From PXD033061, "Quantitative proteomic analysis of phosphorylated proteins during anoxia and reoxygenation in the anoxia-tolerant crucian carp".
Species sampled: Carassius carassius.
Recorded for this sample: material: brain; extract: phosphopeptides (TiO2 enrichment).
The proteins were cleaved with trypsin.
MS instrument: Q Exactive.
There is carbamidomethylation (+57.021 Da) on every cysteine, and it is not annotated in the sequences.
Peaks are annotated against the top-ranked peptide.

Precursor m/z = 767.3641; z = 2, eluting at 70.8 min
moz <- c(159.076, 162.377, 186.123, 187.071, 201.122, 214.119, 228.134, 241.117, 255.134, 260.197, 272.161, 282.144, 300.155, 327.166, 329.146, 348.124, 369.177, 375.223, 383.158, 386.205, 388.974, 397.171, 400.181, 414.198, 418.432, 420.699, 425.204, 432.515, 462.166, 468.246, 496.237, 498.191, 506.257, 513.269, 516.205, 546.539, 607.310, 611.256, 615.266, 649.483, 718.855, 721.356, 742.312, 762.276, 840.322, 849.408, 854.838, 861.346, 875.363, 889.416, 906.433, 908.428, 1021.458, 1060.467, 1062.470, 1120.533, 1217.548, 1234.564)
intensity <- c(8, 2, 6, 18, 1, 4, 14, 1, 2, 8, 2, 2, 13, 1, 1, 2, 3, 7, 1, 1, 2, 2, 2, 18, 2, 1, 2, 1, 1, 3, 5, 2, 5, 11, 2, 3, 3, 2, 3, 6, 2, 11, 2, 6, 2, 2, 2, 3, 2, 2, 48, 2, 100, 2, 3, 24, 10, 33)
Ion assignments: 260.197 y2 | 375.223 y3 | 506.257 y4 | 607.310 y5 | 721.356 y6 | 849.408 y7 | 425.204 y7^2+ | 906.433 y8 | 1021.458 y9 | 1120.533 y10 | 1234.564 y11 | 187.071 b2 | 300.155 b3 | 414.198 b4 | 513.269 b5 | 889.416 y8-17 | 1217.548 y11-17 | 282.144 b3-18 | 397.171 b4-17 | 496.237 b5-17 | 159.076 a2 | 272.161 a3 | 386.205 a4 | 186.123 internal NV-28 | 214.119 internal NV | 228.134 internal LN | 329.146 internal NVD | 348.124 internal TMD | 400.181 internal VDGQ | 462.166 internal NTMD
First choice: DALNVDGQNTMDIK
Certainty: secure
Other candidates: -
PTMs: none | Elemental formula: C62H104N18O25S | Calculated monoisotopic mass: 1532.7141 Da | Matched intensity: 86% | Cleavages seen: 11 of 13 | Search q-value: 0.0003 | Stretches of unproven order: D1-A2, I13-K14